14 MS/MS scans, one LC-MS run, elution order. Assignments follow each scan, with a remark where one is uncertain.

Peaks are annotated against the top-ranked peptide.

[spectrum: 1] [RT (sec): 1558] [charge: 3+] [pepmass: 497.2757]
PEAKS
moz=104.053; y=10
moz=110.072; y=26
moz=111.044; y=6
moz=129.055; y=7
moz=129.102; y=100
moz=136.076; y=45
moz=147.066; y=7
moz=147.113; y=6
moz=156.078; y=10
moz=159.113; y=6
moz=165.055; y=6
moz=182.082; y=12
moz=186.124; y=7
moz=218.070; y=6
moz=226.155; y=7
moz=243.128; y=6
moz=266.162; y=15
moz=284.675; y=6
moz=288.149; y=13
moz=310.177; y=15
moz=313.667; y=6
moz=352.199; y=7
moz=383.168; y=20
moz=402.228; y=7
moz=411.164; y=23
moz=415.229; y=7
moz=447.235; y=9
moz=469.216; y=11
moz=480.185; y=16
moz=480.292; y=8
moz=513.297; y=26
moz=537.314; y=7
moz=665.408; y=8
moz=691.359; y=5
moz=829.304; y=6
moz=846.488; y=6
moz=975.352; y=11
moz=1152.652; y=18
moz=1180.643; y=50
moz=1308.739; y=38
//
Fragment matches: 182.082 = y1 +Y, 310.177 = y2 +K, 447.235 = y3 +H, 846.488 = y7, 288.149 = b2 +RM, 513.297 = b4 +PK, 415.229 = b7++ +MGK, 1180.643 = b10 +TIH, 1308.739 = b11 +K, 313.667 = b5-H2O++, 1152.652 = a10, 186.124 = internal-GK, 226.155 = internal-PK, 266.162 = internal-HK, 352.199 = internal-TIH, 480.292 = internal-KTIH, 104.053 = immonium M, 110.072 = immonium H, 136.076 = immonium Y
Best match: RMPKMGKTIHKY
Conf.: confident, 99%
Protein: U5 small nuclear ribonucleoprotein 200 kDa helicase (SNRNP200, O75643)

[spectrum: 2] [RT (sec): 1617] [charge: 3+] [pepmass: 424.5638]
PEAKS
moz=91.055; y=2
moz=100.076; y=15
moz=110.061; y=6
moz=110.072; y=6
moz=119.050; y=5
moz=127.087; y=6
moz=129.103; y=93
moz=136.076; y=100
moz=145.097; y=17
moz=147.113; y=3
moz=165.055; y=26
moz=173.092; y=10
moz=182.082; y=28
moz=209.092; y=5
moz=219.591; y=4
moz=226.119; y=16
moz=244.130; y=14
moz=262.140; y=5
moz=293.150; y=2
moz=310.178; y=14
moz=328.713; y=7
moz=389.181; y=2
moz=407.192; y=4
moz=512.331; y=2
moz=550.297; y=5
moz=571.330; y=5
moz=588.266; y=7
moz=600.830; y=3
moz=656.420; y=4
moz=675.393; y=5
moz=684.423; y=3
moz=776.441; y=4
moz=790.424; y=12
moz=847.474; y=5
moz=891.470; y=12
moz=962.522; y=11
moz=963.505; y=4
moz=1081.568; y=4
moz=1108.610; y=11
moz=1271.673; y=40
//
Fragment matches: 182.082 = y1 +Y, 310.178 = y2 +K, 588.266 = y4 +YD, 550.297 = y8++, 600.830 = y9++ +T, 173.092 = b2 +AT, 571.330 = b5 +KRN, 684.423 = b6 +I, 847.474 = b7 +Y, 962.522 = b8 +D, 293.150 = y2-NH3, 407.192 = y3-H2O, 1081.568 = y8-H2O, 145.097 = a2, 656.420 = a6, 1271.673 = precursor, 244.130 = internal-DK, 512.331 = internal-KRNI, 136.076 = immonium Y
Best match: ATKRNIYDKY
Conf.: confident, 99%
Protein: DnaJ homolog subfamily C member 5 (DNAJC5, Q9H3Z4)

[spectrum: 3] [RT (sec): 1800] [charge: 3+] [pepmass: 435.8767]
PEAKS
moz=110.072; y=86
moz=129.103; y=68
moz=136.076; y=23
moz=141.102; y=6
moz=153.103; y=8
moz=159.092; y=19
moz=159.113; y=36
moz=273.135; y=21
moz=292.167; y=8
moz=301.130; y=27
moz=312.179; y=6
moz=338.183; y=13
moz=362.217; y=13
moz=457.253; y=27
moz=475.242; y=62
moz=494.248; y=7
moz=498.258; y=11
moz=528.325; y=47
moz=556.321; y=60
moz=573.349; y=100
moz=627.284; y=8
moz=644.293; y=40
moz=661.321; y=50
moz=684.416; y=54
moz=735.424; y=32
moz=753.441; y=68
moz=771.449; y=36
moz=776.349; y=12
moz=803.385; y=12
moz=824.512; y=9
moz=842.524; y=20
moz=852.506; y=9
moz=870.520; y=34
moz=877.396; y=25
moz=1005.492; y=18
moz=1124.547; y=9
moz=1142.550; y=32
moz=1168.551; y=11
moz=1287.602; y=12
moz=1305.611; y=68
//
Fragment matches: 338.183 = y2 +RY, 475.242 = y3 +H, 661.321 = y4 +W, 776.349 = y5 +D, 877.396 = y6 +T, 1005.492 = y7 +K, 1168.551 = y8 +Y, 301.130 = b2 +HY, 1124.547 = b8, 644.293 = y4-NH3, 494.248 = y7-H2O++, 627.284 = b5-H2O, 273.135 = a2, 1305.611 = precursor, 110.072 = immonium H, 136.076 = immonium Y, 159.092 = immonium W
Best match: HYKTDWHRY
Conf.: confident, 99%
Protein: Cytoplasmic 60S subunit biogenesis factor ZNF622 (ZNF622, Q969S3)

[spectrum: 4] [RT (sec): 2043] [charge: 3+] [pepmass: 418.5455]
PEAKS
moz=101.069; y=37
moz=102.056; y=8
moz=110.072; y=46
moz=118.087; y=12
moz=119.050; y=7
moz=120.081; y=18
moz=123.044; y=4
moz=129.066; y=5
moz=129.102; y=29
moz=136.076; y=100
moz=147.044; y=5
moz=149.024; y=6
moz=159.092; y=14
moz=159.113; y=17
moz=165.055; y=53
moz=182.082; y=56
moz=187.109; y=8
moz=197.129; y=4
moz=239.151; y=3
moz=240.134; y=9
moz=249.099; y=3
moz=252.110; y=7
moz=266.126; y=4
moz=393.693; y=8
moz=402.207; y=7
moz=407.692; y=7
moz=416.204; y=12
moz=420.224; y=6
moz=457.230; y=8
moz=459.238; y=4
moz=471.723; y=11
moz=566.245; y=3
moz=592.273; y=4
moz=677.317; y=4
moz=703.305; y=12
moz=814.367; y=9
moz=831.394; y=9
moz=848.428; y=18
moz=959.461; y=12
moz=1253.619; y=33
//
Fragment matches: 182.082 = y1 +Y, 831.394 = b6, 416.204 = b6++, 959.461 = b7 +Q, 239.151 = b2-H2O, 240.134 = b2-NH3, 677.317 = b5-NH3, 814.367 = b6-NH3, 407.692 = b6-NH3++, 471.723 = b7-NH3++, 1253.619 = precursor, 252.110 = internal-NH, 266.126 = internal-QH, 566.245 = internal-QHWN, 101.069 = immonium Q, 110.072 = immonium H, 136.076 = immonium Y, 159.092 = immonium W
Best match: KQHWNHQLY
Conf.: probable, 90%
Protein: Cytoplasmic dynein 2 heavy chain 1 (DYNC2H1, Q8NCM8)

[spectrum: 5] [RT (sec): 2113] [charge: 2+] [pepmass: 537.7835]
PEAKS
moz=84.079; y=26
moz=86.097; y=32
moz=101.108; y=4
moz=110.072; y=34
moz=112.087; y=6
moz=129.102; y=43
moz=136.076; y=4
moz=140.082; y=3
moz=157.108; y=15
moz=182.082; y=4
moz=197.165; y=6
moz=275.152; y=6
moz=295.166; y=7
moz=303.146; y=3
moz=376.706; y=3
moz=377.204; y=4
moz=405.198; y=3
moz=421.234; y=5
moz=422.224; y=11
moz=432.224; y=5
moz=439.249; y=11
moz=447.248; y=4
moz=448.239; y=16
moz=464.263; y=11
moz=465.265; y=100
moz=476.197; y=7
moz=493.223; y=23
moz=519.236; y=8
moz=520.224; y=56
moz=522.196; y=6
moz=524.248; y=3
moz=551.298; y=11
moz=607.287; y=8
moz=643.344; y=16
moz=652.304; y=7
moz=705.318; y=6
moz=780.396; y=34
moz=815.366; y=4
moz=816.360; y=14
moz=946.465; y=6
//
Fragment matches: 182.082 = y1 +Y, 295.166 = y2 +L, 432.224 = y3 +H, 705.318 = y6 +GSE, 946.465 = y8 +IQ, 643.344 = b6, 780.396 = b7 +H, 447.248 = b8++ +L, 815.366 = y7-H2O, 816.360 = y7-NH3, 101.108 = a1, 86.097 = immonium L/I, 110.072 = immonium H, 136.076 = immonium Y
Best match: KIQGSEHLY
Conf.: confident, 99%
Protein: Tensin-3 (TNS3, Q68CZ2)

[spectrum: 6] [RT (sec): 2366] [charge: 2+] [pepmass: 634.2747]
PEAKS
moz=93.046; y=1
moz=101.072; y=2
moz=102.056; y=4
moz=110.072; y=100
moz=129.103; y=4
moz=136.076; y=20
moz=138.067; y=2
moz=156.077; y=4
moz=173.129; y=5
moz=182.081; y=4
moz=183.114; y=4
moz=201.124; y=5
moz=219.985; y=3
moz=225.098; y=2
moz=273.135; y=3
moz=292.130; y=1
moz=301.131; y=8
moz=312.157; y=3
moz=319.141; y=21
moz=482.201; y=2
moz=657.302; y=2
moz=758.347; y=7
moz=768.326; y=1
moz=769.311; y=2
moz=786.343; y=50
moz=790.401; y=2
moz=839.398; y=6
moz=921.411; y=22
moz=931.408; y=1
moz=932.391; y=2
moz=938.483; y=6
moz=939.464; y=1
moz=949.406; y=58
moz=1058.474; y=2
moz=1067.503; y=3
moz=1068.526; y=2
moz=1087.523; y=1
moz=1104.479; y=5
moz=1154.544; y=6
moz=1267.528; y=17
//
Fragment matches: 182.081 = y1 +Y, 319.141 = y2 +H, 482.201 = y3 +Y, 657.302 = b5, 786.343 = b6 +E, 949.406 = b7 +Y, 301.131 = y2-H2O, 768.326 = b6-H2O, 769.311 = b6-NH3, 758.347 = a6, 921.411 = a7, 102.056 = immonium E, 110.072 = immonium H, 136.076 = immonium Y
Best match: RYYSSEYHY
Conf.: confident, 98%
Protein: Dipeptidyl peptidase 1 (CTSC, P53634)

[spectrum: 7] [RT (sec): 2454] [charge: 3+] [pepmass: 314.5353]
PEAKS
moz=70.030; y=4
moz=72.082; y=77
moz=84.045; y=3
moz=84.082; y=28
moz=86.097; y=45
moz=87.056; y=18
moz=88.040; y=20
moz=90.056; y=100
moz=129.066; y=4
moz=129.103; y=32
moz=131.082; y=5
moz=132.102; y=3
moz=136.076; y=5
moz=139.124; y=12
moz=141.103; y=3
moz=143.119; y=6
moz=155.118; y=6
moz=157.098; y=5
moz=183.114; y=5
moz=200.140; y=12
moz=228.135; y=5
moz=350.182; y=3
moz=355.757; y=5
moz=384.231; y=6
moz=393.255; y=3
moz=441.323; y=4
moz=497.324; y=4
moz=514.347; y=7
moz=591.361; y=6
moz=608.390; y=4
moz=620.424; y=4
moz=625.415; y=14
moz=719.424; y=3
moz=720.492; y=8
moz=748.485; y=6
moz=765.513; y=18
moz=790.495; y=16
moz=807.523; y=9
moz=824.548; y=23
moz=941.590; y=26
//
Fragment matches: 90.056 = y1 +A, 228.135 = b2 +NL, 384.231 = b3 +R, 497.324 = b4 +L, 625.415 = b5 +K, 608.390 = b5-NH3, 87.056 = a1, 200.140 = a2, 941.590 = precursor, 129.066 = internal-AG, 129.103 = internal-GV-CO, 157.098 = internal-GV, 72.082 = immonium V, 84.082 = immonium K-NH3, 86.097 = immonium L/I
Best match: NLRLKAGVA
Conf.: likely, 80%
Alternative assignments: QVRLKGAGL (unlikely, 15%)
Another sequence also explains some of the peaks.

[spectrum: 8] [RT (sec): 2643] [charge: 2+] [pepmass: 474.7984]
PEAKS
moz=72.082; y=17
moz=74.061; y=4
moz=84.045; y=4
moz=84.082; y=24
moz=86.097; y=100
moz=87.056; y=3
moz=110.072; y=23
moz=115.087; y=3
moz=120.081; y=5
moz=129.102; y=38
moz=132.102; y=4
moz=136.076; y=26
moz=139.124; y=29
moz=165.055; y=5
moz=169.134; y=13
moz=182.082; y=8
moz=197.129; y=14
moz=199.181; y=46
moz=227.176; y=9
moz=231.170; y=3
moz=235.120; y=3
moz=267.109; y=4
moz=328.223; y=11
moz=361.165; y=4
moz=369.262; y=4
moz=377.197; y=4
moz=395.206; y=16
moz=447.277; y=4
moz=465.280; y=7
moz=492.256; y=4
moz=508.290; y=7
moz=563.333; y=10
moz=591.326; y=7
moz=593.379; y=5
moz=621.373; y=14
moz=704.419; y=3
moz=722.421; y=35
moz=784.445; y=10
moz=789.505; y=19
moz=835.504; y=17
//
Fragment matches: 132.102 = y1 +I, 231.170 = y2 +V, 328.223 = y3 +P, 465.280 = y4 +H, 722.421 = y6 +KE, 835.504 = y7 +I, 227.176 = b2 +II, 621.373 = b5 +KEH, 199.181 = a2, 593.379 = a5, 169.134 = internal-PV-CO, 197.129 = internal-PV, 235.120 = internal-HP, 267.109 = internal-EH, 377.197 = internal-KEH-H2O, 395.206 = internal-KEH, 492.256 = internal-KEHP, 508.290 = internal-IKEH, 72.082 = immonium V, 84.045 = immonium E-H2O, 84.082 = immonium K-NH3, 86.097 = immonium L/I, 110.072 = immonium H
Best match: IIKEHPVI
Conf.: confident, 98%
Protein: NEDD8-activating enzyme E1 regulatory subunit (NAE1, Q13564)

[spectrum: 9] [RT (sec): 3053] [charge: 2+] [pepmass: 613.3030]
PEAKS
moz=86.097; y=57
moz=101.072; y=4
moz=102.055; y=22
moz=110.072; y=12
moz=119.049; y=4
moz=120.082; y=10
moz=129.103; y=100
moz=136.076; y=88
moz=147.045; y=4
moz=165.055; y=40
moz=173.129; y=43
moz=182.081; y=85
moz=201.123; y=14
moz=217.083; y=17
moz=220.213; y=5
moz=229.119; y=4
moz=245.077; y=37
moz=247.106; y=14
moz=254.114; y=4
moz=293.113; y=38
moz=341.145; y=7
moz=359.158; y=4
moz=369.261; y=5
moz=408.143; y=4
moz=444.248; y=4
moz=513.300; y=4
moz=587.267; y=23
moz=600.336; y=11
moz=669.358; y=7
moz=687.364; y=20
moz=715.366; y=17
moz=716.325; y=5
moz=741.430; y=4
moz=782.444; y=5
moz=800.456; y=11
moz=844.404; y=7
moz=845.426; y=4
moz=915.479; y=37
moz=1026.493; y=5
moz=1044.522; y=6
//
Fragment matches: 182.081 = y1 +Y, 201.123 = b2 +SL, 513.300 = b5 +KPS, 600.336 = b6 +S, 687.364 = b7 +S, 800.456 = b8 +I, 915.479 = b9 +D, 1044.522 = b10 +E, 293.113 = y2-H2O, 408.143 = y3-H2O, 669.358 = b7-H2O, 782.444 = b8-H2O, 173.129 = a2, 217.083 = internal-DE-CO, 229.119 = internal-ID, 245.077 = internal-DE, 359.158 = internal-PSSS, 587.267 = internal-PSSSID, 86.097 = immonium L/I, 102.055 = immonium E, 136.076 = immonium Y
Best match: SLKPSSSIDEY
Conf.: confident, 99%
Protein: Interferon alpha/beta receptor 1 (IFNAR1, P17181)

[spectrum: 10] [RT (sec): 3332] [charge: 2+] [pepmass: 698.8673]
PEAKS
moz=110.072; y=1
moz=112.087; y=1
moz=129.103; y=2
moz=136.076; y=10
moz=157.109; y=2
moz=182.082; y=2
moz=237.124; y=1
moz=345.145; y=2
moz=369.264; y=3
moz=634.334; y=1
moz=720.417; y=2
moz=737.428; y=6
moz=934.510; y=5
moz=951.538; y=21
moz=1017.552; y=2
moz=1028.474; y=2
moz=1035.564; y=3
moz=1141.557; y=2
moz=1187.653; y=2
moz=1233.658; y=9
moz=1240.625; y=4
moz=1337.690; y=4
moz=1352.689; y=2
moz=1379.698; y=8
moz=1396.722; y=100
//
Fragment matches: 182.082 = y1 +Y, 345.145 = y2 +Y, 1028.474 = y8, 1141.557 = y9 +L, 1240.625 = y10 +V, 369.264 = b3 +RVL, 951.538 = b8, 720.417 = b6-NH3, 934.510 = b8-NH3, 1035.564 = b9-NH3, 1396.722 = precursor, 112.087 = immonium R-NH3, 136.076 = immonium Y
Best match: RVLPRDVDTYY
Conf.: confident, 99%
Protein: DNA repair protein complementing XP-C cells (XPC, Q01831)

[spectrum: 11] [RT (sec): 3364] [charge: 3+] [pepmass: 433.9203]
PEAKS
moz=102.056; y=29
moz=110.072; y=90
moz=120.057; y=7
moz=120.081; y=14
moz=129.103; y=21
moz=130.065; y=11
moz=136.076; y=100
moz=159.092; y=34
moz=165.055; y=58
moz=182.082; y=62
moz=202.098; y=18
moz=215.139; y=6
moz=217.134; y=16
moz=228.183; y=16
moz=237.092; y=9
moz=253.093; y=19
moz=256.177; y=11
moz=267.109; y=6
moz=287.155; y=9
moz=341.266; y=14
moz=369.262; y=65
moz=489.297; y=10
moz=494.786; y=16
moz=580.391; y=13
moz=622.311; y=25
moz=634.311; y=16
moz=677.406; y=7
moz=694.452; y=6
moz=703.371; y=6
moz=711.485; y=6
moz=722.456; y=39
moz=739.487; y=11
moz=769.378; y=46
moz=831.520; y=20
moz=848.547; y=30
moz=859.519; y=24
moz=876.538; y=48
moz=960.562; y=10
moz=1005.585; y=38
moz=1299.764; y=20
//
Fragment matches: 182.082 = y1 +Y, 739.487 = b6, 876.538 = b7 +H, 1005.585 = b8 +E, 722.456 = b6-NH3, 859.519 = b7-NH3, 494.786 = b8-NH3++, 711.485 = a6, 848.547 = a7, 267.109 = internal-HE, 102.056 = immonium E, 110.072 = immonium H, 136.076 = immonium Y
Best match: KLREVLHELY
Conf.: probable, 90%
Protein: V-type proton ATPase subunit C 1 (ATP6V1C1, P21283)

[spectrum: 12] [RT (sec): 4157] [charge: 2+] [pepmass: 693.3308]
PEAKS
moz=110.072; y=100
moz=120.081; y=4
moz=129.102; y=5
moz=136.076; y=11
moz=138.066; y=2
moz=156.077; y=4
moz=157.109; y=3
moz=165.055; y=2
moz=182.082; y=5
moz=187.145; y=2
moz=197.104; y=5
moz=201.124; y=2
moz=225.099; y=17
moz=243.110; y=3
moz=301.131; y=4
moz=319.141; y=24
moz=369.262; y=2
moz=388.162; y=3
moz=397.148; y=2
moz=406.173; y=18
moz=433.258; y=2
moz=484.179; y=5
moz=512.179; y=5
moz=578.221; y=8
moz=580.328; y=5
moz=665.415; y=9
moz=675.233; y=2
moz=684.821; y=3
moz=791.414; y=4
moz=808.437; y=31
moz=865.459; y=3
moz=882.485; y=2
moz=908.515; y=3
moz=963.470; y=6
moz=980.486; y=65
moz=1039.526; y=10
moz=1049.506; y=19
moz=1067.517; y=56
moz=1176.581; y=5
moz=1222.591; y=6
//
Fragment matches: 182.082 = y1 +Y, 319.141 = y2 +H, 406.173 = y3 +S, 578.221 = y5 +GD, 433.258 = b3 +RYL, 580.328 = b4 +F, 808.437 = b6 +LD, 865.459 = b7 +G, 980.486 = b8 +D, 1067.517 = b9 +S, 301.131 = y2-H2O, 388.162 = y3-H2O, 675.233 = y6-H2O, 791.414 = b6-NH3, 1049.506 = b9-H2O, 1039.526 = a9, 684.821 = precursor-NH3++, 197.104 = internal-SH-CO, 225.099 = internal-SH, 397.148 = internal-GDSH, 110.072 = immonium H, 120.081 = immonium F, 136.076 = immonium Y
Best match: RYLFLDGDSHY
Conf.: confident, 99%
Protein: Zinc finger FYVE domain-containing protein 21 (ZFYVE21, Q9BQ24)

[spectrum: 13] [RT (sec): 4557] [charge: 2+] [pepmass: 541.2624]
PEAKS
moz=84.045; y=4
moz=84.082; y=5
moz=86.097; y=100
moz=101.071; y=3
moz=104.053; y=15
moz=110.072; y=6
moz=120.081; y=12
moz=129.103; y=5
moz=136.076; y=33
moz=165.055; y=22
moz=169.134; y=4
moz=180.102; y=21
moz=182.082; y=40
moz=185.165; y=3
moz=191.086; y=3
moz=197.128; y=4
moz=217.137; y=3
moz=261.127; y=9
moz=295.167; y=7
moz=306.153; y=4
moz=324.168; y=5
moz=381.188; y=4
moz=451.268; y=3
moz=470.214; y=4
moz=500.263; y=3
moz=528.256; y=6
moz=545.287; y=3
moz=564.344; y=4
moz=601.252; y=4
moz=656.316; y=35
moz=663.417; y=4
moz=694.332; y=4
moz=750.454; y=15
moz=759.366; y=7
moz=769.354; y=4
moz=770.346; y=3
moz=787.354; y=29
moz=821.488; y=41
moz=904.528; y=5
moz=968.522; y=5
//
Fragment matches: 182.082 = y1 +Y, 295.167 = y2 +L, 324.168 = b3 +SVH, 381.188 = b4 +G, 528.256 = b5 +F, 656.316 = b6 +Q, 787.354 = b7 +M, 306.153 = b3-H2O, 769.354 = b7-H2O, 500.263 = a5, 759.366 = a7, 470.214 = internal-HGFQ, 84.045 = immonium Q-NH3, 86.097 = immonium L/I, 101.071 = immonium Q, 104.053 = immonium M, 110.072 = immonium H, 120.081 = immonium F, 136.076 = immonium Y
Best match: SVHGFQMLY
Conf.: confident, 99%
Protein: Delta(24)-sterol reductase (DHCR24, Q15392)

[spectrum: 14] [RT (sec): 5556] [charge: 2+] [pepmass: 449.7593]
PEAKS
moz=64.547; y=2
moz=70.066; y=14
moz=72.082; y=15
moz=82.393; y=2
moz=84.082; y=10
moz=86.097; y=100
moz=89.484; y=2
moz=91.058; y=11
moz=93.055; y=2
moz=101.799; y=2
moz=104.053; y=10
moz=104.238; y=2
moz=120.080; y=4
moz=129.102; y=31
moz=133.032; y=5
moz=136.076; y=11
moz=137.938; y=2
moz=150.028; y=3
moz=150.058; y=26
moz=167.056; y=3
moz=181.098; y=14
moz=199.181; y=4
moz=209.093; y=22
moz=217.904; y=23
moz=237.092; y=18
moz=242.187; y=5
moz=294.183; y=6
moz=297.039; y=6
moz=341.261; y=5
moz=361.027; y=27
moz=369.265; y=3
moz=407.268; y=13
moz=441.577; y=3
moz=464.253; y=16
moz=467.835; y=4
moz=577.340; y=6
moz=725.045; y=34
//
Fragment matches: 150.058 = y1 +M, 237.092 = y2 +S, 464.253 = y4 +KV, 577.340 = y5 +L, 209.093 = b2 +[Gln->pyro-Glu]-QP, 181.098 = a2, 294.183 = a3, 242.187 = internal-LK, 70.066 = immonium P, 72.082 = immonium V, 84.082 = immonium K-NH3, 86.097 = immonium L/I, 104.053 = immonium M
Best match: [Gln->pyro-Glu]-QPLLKVSM
Conf.: confident, 99%
Protein: Fanconi anemia group I protein (FANCI, Q9NVI1)

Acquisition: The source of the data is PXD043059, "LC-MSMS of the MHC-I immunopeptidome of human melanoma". Material from Homo sapiens was analysed. Experimental condition: extract: MHC class I immunoprecipitated peptides. No protease digestion was performed before the peptides were measured. Recorded on orbitrap.